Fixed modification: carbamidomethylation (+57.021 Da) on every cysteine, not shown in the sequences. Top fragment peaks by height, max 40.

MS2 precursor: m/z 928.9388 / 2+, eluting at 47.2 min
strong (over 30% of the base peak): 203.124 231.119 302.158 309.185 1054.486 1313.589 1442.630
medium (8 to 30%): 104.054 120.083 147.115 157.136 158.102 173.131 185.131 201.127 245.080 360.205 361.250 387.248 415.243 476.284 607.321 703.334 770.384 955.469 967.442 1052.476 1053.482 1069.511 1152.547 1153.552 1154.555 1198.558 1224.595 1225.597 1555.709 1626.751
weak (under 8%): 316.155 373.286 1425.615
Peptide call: MVAIEDENGQYMDTIK
Probability correct: 0.99
Molecular formula: C78H125N19O29S2; Monoisotopic mass: 1855.8332 Da; Bonds covered: 11 of 15; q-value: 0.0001; Precursor neutral mass: 1855.863 Da
Ions assigned:
| m/z | ion |
|---|---|
| 104.054 | Imm-M |
| 147.115 | y1 |
| 157.136 | internal AI-CO |
| 185.131 | internal AI |
| 203.124 | a2 |
| 231.119 | b2 |
| 245.080 | internal ED |
| 302.158 | b3 |
| 361.250 | y3 |
| 387.248 | a4 |
| 415.243 | b4 |
| 607.321 | y5 |
| 770.384 | y6 |
| 955.469 | y8 |
| 1069.511 | y9 |
| 1198.558 | y10 |
| 1313.589 | y11 |
| 1425.615 | y12-NH3 |
| 1442.630 | y12 |
| 1555.709 | y13 |
| 1626.751 | y14 |

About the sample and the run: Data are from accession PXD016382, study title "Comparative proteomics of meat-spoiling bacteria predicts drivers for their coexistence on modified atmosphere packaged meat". Sample conditions: material: bacterial cells; medium: meat simulation medium; time: exponential growth phase. Protease: trypsin. Instrument: Q Exactive HF-X; fragmentation: HCD.